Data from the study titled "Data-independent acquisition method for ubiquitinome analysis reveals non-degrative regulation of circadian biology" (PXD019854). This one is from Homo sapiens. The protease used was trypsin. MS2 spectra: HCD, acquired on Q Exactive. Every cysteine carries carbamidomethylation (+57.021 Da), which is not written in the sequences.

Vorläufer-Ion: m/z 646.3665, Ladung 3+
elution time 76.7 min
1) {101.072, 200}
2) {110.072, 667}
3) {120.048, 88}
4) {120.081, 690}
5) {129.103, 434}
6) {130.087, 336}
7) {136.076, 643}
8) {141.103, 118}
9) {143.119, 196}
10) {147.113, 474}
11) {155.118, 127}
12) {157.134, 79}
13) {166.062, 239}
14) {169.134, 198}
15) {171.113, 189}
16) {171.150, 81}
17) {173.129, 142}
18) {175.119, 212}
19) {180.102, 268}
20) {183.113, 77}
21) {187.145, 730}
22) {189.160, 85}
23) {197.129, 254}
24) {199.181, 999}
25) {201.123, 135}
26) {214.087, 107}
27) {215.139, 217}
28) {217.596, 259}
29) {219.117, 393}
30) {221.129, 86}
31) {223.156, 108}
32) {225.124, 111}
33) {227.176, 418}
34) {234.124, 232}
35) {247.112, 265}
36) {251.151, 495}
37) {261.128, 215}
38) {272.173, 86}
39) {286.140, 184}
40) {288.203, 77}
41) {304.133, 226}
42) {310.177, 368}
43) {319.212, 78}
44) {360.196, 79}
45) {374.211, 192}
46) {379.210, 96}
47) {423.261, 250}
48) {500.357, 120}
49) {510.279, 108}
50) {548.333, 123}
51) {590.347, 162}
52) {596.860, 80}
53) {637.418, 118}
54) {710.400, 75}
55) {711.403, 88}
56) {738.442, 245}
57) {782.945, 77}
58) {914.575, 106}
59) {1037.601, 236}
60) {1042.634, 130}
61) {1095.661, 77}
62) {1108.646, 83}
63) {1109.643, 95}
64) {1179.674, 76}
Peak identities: {"129.103": "y1-H2O", "130.087": "y1-NH3", "136.076": "imm. Y", "147.113": "y1", "199.181": "a2", "227.176": "b2", "286.140": "int. GLD", "304.133": "int. M[Oxidation]VG", "310.177": "y2", "360.196": "int. LM[Oxidation]V", "374.211": "b3", "423.261": "y3", "590.347": "y10^2", "738.442": "y6", "1037.601": "y8", "1108.646": "y9", "1109.643": "y9 iso1", "1179.674": "y10"}
Proposed peptide: ILM[Oxidation]VGLDAAGK[GG]TTILYK
P(correct): 99%
Theoretical neutral mass: 1936.0703 Da
Share of listed intensity explained: 39%
Bond coverage: 9 of 16
Precursor neutral mass: 1936.078 Da
Stretches of unproven order: V4-D7, G10-K11, T12-I14